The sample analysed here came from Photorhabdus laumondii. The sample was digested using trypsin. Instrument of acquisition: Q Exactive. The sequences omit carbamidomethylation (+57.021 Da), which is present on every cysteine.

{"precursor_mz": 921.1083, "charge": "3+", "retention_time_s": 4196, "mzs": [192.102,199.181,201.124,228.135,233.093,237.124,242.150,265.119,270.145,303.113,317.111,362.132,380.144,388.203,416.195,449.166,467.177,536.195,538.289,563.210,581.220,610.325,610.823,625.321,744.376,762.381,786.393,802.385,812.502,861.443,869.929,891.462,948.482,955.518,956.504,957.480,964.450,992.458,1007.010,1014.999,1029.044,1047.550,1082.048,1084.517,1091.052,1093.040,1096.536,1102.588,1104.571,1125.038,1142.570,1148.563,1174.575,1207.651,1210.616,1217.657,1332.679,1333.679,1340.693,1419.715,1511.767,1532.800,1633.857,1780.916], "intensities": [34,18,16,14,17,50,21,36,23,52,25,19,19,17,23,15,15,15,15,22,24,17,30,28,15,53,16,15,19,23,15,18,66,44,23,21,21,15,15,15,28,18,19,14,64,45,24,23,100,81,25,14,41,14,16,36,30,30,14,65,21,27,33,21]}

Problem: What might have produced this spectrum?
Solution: YTDSNPATMFTLSDIGVSVHSYLDK, probability 99%

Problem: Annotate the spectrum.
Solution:
ion	m/z
y_10	1104.571
y_8	948.482
y_13	1419.715
y_20++	1091.052
y_6	762.381
a_2	237.124
y_11	1217.657
b_2	265.119
y_15	1633.857
y_12 iso1	1333.679
y_12	1332.679
y_5	625.321
y_14	1532.800
int(DSN)	317.111
b_5	581.220
int(PAT)	270.145
y_7	861.443
b_5-H2O	563.210
y_16	1780.916
b_3-H2O	362.132
b_3	380.144
y_20-H2O++	1082.048
y_9	1047.550
int(TM)	233.093
int(LS)	201.124
b_4	467.177
y_4	538.289
b_4-H2O	449.166
y_6-H2O	744.376
y_18++	1007.010

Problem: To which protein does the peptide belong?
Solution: Alpha-2-macroglobulin (GPY51_03110, A0A6L9JFV4), residues 296 to 320.